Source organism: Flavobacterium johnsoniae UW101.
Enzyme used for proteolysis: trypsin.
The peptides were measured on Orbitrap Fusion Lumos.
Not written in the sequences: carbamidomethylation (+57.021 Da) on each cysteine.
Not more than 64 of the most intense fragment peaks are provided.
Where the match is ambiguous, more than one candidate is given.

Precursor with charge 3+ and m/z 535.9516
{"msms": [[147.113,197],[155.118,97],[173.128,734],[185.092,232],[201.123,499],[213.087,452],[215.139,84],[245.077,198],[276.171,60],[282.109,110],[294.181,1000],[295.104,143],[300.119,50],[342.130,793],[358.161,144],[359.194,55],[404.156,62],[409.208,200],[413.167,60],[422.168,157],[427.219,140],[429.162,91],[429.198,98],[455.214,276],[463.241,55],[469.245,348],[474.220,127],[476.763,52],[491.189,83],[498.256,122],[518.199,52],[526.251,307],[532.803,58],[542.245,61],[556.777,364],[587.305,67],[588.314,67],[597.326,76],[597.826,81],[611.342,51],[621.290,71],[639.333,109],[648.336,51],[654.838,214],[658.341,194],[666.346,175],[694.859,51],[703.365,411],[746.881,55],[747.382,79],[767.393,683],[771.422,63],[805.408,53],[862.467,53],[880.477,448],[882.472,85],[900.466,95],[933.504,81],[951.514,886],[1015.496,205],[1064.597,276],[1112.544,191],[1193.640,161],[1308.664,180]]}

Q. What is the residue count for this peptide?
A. 14 amino acid residues.

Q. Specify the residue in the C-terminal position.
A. Lysine (K).

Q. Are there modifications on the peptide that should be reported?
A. No modification to report.

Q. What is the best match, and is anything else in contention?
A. LSPDEIALTEKDFK (prob. 99%)

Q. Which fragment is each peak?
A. y1 at 147.113, a2 at 173.128, internal-SP at 185.092, b2 at 201.123, internal-PD at 213.087, internal-LT at 215.139, internal-DE at 245.077, y2-H2O at 276.171, internal-SPD-H2O at 282.109, y2 at 294.181, internal-SPD at 300.119, internal-PDE at 342.130, internal-DEI at 358.161, internal-TEK at 359.194, y3 at 409.208, internal-SPDE at 429.162, internal-DEIA at 429.198, internal-PDEI at 455.214, y12³⁺ at 469.245, internal-TEKD at 474.220, y13³⁺ at 498.256, internal-PDEIA at 526.251, y9²⁺ at 532.803, b5 at 542.245, y10-H2O²⁺ at 588.314, y10²⁺ at 597.326, y10²⁺ iso1 at 597.826, internal-PDEIAL at 639.333, y5-H2O at 648.336, y11²⁺ at 654.838, y5 at 666.346, y12²⁺ at 703.365, y13²⁺ at 746.881, y13²⁺ iso1 at 747.382, y6 at 767.393, y7-H2O at 862.467, y7 at 880.477, y8-H2O at 933.504, y8 at 951.514, y9 at 1064.597, y10 at 1193.640, y11 at 1308.664